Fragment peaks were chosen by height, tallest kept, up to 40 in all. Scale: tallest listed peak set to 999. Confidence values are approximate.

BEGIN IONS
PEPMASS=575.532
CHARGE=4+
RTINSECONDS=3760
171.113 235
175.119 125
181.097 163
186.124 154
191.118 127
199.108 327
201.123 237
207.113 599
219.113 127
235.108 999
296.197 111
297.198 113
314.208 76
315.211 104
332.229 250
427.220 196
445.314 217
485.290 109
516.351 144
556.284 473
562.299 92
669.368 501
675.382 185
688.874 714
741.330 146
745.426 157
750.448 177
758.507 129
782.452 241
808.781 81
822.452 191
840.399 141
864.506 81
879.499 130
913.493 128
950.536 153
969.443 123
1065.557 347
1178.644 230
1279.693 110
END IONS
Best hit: RYELLFYPTDGSVEMHDVK (prob. 60%); alternatively other (prob. 40%)
Neutral mass: 2298.099 Da
Ion assignments: b4 at 562.299; b5 at 675.382; b6 at 822.452; y6-NH3 at 741.330; y7-NH3 at 840.399; b8-NH3 at 1065.557

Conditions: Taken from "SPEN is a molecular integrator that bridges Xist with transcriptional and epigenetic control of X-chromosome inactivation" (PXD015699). In terms of species, the sample is from Mus musculus. Conditions of this sample: material: nuclear extract; extract: GFP-trap immunoprecipitate. The sample was digested using trypsin. Instrument = Q Exactive HF-X; fragmentation = HCD.